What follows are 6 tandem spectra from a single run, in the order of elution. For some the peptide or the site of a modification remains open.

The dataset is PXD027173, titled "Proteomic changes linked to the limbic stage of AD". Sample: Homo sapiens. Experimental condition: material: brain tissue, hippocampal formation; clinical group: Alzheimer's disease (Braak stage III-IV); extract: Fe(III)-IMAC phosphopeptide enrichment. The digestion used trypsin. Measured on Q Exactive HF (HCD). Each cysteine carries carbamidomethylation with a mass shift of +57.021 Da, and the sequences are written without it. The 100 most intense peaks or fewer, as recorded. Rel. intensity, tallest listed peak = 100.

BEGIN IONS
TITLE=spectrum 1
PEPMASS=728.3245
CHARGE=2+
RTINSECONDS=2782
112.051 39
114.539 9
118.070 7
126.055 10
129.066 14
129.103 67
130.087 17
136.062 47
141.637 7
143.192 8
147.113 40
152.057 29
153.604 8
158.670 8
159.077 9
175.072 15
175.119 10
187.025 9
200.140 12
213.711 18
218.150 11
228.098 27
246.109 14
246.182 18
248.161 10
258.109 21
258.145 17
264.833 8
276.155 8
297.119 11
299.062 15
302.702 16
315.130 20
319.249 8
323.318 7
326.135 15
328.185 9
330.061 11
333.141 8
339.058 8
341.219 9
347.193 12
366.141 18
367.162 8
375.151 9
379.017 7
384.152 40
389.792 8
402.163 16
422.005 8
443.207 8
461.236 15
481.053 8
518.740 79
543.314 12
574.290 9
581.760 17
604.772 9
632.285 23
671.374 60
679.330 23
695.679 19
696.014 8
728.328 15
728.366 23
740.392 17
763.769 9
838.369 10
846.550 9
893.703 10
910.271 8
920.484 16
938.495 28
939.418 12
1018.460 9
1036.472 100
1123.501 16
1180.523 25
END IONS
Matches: {"SSTGSPTS(+79.97)PLNAEK": "almost certain, 99%"}
Mods: phosphorylation on S8
Protein match: Myosin light chain kinase, smooth muscle (MYLK, Q15746)
Observed mass: 1454.634 Da
Ions assigned:
147.113 → y1
276.155 → y2
347.193 → y3
461.236 → y4
671.374 → y6
838.369 → y7
939.418 → y8
1036.472 → y9
518.740 → y9++
1123.501 → y10
1180.523 → y11
175.072 → b2
333.141 → b4
129.103 → y1-H2O
130.087 → y1-NH3
258.145 → y2-H2O
740.392 → y7-H3PO4
938.495 → y9-H3PO4
1018.460 → y9-H2O
581.760 → y11-H2O++
632.285 → y12-H2O++
258.109 → b3-H2O
315.130 → b4-H2O
402.163 → b5-H2O
679.330 → precursor-H3PO4++
159.077 → internal TG
228.098 → internal STG-H2O
246.109 → internal STG

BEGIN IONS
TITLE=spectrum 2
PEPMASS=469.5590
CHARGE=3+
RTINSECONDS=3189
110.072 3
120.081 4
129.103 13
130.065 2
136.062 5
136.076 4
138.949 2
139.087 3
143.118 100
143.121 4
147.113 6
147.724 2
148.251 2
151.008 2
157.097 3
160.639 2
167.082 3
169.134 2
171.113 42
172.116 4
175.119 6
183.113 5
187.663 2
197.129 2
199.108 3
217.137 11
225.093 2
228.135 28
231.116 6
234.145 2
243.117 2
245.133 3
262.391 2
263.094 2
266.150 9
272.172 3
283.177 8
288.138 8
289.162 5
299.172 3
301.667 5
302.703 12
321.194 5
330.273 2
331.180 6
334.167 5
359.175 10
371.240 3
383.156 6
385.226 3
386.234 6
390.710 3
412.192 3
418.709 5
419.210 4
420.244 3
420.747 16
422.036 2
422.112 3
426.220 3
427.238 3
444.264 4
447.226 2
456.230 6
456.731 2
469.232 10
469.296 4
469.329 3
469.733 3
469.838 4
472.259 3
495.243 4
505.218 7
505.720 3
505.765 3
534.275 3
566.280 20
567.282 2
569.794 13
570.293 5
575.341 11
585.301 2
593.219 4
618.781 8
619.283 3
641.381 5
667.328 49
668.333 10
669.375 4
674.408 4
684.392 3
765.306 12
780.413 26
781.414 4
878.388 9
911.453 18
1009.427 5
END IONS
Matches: {"AVAGVMITAS(+79.97)HNR": "almost certain, 99%"}
Mods: phosphorylation on S10
Protein match: Glucose 1,6-bisphosphate synthase (PGM2L1, Q6PCE3)
Observed mass: 1405.655 Da
Ions assigned:
175.119 → y1
289.162 → y2
426.220 → y3
593.219 → y4
765.306 → y6
383.156 → y6++
878.388 → y7
1009.427 → y8
505.218 → y8++
618.781 → y11++
171.113 → b2
299.172 → b4
495.243 → y4-H3PO4
566.280 → y5-H3PO4
667.328 → y6-H3PO4
334.167 → y6-H3PO4++
780.413 → y7-H3PO4
390.710 → y7-H3PO4++
911.453 → y8-H3PO4
456.230 → y8-H3PO4++
505.765 → y9-H3PO4++
534.275 → y10-H3PO4++
569.794 → y11-H3PO4++
143.118 → a2
129.103 → internal GV-CO
157.097 → internal GV
217.137 → internal MI-CO
228.135 → internal VAG
231.116 → internal VM
245.133 → internal MI
288.138 → internal GVM
359.175 → internal AGVM
110.072 → immonium H
172.116 → b2 13C
456.731 → y8-H3PO4++ 13C
505.720 → y8++ 13C
567.282 → y5-H3PO4 13C
570.293 → y11-H3PO4++ 13C
619.283 → y11++ 13C
668.333 → y6-H3PO4 13C
781.414 → y7-H3PO4 13C

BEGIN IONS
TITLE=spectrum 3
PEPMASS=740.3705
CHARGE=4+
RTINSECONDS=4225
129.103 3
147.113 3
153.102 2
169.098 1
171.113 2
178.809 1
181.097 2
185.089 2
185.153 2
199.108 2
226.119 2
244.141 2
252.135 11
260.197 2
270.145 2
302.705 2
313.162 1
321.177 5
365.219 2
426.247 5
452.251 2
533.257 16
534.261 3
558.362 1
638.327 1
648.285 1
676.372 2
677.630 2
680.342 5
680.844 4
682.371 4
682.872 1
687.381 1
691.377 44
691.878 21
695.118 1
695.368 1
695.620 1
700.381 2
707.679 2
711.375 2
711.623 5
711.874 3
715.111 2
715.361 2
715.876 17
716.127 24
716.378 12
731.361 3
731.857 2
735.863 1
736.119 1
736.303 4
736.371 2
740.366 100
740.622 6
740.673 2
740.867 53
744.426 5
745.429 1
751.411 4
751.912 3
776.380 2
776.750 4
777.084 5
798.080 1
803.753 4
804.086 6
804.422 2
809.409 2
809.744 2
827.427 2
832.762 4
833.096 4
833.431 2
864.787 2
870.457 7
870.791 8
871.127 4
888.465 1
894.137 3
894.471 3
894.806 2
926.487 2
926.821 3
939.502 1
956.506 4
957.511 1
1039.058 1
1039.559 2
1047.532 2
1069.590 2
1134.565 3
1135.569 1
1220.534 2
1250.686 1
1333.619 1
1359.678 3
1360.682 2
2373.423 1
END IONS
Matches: {"TPALS(+79.97)PQRPLTTQQPQSGTLKDPDSSK": "highly likely, 85%", "TPALSPQRPLT(+79.97)TQQPQSGTLKDPDSSK": "less likely, 10%"}
Mods: phosphorylation on S5
Protein match: Synapsin-2 (SYN2, Q92777)
Observed mass: 2957.453 Da
Ions assigned for the first candidate:
147.113 → y1
321.177 → y3
533.257 → y5
648.285 → y6
776.380 → y7
1047.532 → y10
1134.565 → y11
1359.678 → y13
680.342 → y13++
803.753 → y22+++
715.111 → y26++++
199.108 → b2
270.145 → b3
736.371 → b13++
809.409 → b22+++
129.103 → y1-H2O
181.097 → b2-H2O
252.135 → b3-H2O
365.219 → b4-H2O
452.251 → b5-H3PO4
687.381 → b13-H3PO4++
751.411 → b14-H3PO4++
171.113 → a2
715.876 → precursor-H3PO4++++
735.863 → precursor-H2O++++
736.119 → precursor-NH3++++
740.366 → precursor++++
534.261 → y5 13C
680.844 → y13++ 13C
715.361 → y26++++ 13C
716.127 → precursor-H3PO4++++ 13C
716.378 → precursor-H3PO4++++ 13C2
740.622 → precursor++++ 13C
751.912 → b14-H3PO4++ 13C
804.086 → y22+++ 13C
804.422 → y22+++ 13C2
809.744 → b22+++ 13C
1135.569 → y11 13C
1360.682 → y13 13C

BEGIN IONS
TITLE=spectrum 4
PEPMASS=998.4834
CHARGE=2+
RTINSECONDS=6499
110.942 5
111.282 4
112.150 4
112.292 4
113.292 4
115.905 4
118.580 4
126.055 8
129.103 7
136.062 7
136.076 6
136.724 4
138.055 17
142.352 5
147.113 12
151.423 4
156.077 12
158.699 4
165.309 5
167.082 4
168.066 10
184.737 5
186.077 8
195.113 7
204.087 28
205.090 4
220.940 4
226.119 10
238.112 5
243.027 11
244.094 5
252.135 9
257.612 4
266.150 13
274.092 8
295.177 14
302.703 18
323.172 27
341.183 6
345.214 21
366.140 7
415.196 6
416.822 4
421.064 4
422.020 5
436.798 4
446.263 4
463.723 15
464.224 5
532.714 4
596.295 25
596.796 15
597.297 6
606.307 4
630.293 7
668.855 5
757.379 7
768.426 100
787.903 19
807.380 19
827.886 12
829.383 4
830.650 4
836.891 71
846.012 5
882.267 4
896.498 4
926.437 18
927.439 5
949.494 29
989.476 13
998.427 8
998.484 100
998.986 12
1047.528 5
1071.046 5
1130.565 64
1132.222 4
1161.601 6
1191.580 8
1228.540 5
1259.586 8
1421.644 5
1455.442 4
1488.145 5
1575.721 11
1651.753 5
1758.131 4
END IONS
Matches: {"(-17.03)-QVLPPGTSHFT(+79.97)PPQTPTK": "highly likely, 85%"}
Mods: cyclisation to pyroglutamate on the N-terminus and phosphorylation on T11
Protein match: Caskin-1 (CASKIN1, Q8WXD9)
Observed mass: 1994.952 Da
Ions assigned:
147.113 → y1
345.214 → y3
446.263 → y4
768.426 → y7
1421.644 → y12
1575.721 → y14
836.891 → y15++
1047.528 → b10
1228.540 → b11
1651.753 → b15
129.103 → y1-H2O
787.903 → y15-H3PO4++
827.886 → y15-H2O++
1130.565 → b11-H3PO4
949.494 → precursor-H3PO4++
989.476 → precursor-H2O++
998.484 → precursor++
195.113 → internal PP
226.119 → internal PQ
252.135 → internal PPG
323.172 → internal PPQ
998.986 → precursor++ 13C

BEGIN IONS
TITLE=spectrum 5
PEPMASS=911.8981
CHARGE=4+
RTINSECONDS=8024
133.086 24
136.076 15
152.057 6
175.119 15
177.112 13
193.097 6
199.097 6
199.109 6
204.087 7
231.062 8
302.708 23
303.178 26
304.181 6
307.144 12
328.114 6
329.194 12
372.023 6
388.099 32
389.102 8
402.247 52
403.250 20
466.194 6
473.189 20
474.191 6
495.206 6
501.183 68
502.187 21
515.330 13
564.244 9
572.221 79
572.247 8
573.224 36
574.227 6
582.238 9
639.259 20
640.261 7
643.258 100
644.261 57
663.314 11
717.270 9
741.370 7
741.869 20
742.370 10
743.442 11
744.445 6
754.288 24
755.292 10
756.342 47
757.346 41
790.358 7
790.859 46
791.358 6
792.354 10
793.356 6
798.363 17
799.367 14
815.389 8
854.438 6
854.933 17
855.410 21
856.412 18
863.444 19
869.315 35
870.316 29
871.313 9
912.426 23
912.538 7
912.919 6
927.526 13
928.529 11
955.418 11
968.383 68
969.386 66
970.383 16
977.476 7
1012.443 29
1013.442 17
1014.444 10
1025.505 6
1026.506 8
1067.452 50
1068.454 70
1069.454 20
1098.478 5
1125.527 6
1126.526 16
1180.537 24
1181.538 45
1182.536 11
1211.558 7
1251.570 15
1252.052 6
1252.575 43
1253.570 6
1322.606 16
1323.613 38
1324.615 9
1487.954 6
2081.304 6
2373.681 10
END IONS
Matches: {"DTEEQNPETVNWEDRPST(+79.97)PTILGYEVMEER": "about even, 45%", "DTEEQNPETVNWEDRPS(+79.97)TPTILGYEVMEER": "less likely, 25%", "DTEEQNPETVNWEDRPSTPT(+79.97)ILGYEVMEER": "less likely, 10%"}
Protein match: Sorting nexin-16 (SNX16, P57768)
Observed mass: 3643.563 Da
Ions assigned for the first candidate:
175.119 → y1
564.244 → y4
663.314 → y5
792.354 → y6
955.418 → y7
1012.443 → y8
1125.527 → y9
1251.570 → y20++
717.270 → b6
328.114 → b3-H2O
1211.558 → b21-H3PO4++
136.076 → immonium Y
793.356 → y6 13C
1013.442 → y8 13C
1014.444 → y8 13C2

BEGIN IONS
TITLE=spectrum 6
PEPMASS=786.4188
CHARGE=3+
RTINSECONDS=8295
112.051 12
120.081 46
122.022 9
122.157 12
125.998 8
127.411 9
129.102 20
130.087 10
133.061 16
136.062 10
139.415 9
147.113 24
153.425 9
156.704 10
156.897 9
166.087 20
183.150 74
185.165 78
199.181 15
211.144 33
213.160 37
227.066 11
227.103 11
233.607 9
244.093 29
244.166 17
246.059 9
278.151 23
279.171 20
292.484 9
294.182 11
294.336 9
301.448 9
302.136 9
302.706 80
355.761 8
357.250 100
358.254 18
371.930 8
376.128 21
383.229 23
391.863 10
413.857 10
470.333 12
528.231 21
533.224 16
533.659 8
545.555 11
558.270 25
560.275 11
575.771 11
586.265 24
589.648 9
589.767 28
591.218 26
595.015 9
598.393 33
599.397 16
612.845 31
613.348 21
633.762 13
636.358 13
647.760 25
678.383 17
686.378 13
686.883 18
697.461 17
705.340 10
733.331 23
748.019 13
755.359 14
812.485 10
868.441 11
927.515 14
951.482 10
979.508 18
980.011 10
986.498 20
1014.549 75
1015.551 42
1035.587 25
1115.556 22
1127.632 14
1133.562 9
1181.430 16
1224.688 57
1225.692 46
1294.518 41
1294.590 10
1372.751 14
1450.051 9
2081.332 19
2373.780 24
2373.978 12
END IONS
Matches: {"VIST(+79.97)PPTPIFPISDDVGAIPIK": "about even, 45%", "VISTPPT(+79.97)PIFPISDDVGAIPIK": "less likely, 35%", "VIS(+79.97)TPPTPIFPISDDVGAIPIK": "less likely, 15%"}
Protein match: Receptor-type tyrosine-protein phosphatase zeta (PTPRZ1, P23471)
Observed mass: 2356.235 Da
Ions assigned for the first candidate:
147.113 → y1
357.250 → y3
470.333 → y4
598.393 → y6
697.461 → y7
812.485 → y8
927.515 → y9
1014.549 → y10
1127.632 → y11
1224.688 → y12
612.845 → y12++
686.378 → y13++
213.160 → b2
986.498 → b9
1133.562 → b10
129.102 → y1-H2O
130.087 → y1-NH3
383.229 → b4-H3PO4
678.383 → b7-H3PO4
1035.587 → b10-H3PO4
1115.556 → b10-H2O
185.165 → a2
376.128 → internal T(+79.97)PP
528.231 → internal PISDD
120.081 → immonium F
358.254 → y3 13C
599.397 → y6 13C
613.348 → y12++ 13C
686.883 → y13++ 13C
1015.551 → y10 13C
1225.692 → y12 13C